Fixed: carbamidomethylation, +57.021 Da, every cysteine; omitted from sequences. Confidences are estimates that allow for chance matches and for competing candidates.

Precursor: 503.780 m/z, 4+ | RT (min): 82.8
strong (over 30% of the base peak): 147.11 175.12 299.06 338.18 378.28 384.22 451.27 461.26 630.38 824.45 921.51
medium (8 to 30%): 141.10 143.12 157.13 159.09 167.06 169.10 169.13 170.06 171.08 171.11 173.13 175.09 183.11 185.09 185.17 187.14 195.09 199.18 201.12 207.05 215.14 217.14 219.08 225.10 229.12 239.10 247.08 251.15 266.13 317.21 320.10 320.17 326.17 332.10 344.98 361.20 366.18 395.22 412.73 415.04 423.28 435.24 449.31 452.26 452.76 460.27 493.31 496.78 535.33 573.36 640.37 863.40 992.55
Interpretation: LSHIPIDMIAPGHGIVWR (0.99)
Chemical formula: C93H146N26O22S; Theoretical neutral mass: 2011.0826 Da; Intensity explained: 60%; Source protein: Putative nitric oxide detoxifying norVW flavorubredoxin (norVW, Q1Q1M6); Taxon: Kuenenia stuttgartiensis; Neutral mass: 2011.091 Da; Residues the ladder does not order: L1-S2, P5-I9
Interpreted peaks:
175.12  y1 +R
361.20  y2 +W
460.27  y3 +V
573.36  y4 +I
630.38  y5 +G
384.22  y6^2+ +H
824.45  y7 +G
412.73  y7^2+
921.51  y8 +P
461.26  y8^2+
992.55  y9 +A
496.78  y9^2+
201.12  b2 +LS
338.18  b3 +H
451.27  b4 +I
183.11  b2-H2O
320.17  b3-H2O
173.13  a2
423.28  a4
141.10  internal AP-CO
143.12  internal GI-CO
169.10  internal AP
171.11  internal GI
195.09  internal GH
219.08  internal DM-CO
225.10  internal SH
229.12  internal ID
247.08  internal DM
251.15  internal HI
326.17  internal PID
435.24  internal SHIP
159.09  imm(W)

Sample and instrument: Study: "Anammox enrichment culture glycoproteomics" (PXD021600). Organisms in this study: Candidatus Kuenenia stuttgartensis and Candidatus Brocadia sapporoensis. Digestion enzyme: trypsin. MS instrument: Q Exactive | fragmentation: HCD.